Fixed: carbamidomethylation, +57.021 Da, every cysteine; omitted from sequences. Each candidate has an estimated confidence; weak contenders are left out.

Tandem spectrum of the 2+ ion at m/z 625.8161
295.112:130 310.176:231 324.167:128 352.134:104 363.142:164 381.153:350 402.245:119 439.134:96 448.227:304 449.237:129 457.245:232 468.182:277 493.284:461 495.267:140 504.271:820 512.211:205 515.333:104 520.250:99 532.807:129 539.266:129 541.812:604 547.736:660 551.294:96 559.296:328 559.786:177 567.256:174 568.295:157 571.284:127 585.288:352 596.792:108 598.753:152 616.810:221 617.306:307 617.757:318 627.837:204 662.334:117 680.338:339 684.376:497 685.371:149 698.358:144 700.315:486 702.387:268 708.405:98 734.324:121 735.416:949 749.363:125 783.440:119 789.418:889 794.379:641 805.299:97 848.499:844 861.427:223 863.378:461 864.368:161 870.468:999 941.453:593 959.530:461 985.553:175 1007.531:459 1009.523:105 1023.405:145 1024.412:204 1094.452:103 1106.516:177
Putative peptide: DQHSVLNFYK (confidence 99%)
Elemental formula: C57H83N15O17
Theoretical neutral mass: 1249.6091 Da
Precursor mass error: +6.8 ppm
Matched intensity: 41%
Backbone bonds with an ion: 8 of 9
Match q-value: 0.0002
Precursor neutral mass: 1249.618 Da
Order not shown by the fragments: Y9-K10
Peak annotations: y2 at 310.176 | internal HSV at 324.167 | b3-18 at 363.142 | b3 at 381.153 | y3 at 457.245 | b4 at 468.182 | y8-18^2+ at 495.267 | y8^2+ at 504.271 | y9-18^2+ at 559.296 | y9-17^2+ at 559.786 | b5 at 567.256 | y9^2+ at 568.295 | y4 at 571.284 | precursor-18^2+ at 616.810 | precursor-17^2+ at 617.306 | b6-18 at 662.334 | b6 at 680.338 | y5 at 684.376 | y6 at 783.440 | b7 at 794.379 | y7 at 870.468 | b8 at 941.453 | y8 at 1007.531

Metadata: The biological source of the sample is Adineta vaga. Sample details: material: whole animal soluble protein extract. Digest: trypsin. Mass spectrometer: timsTOF Pro.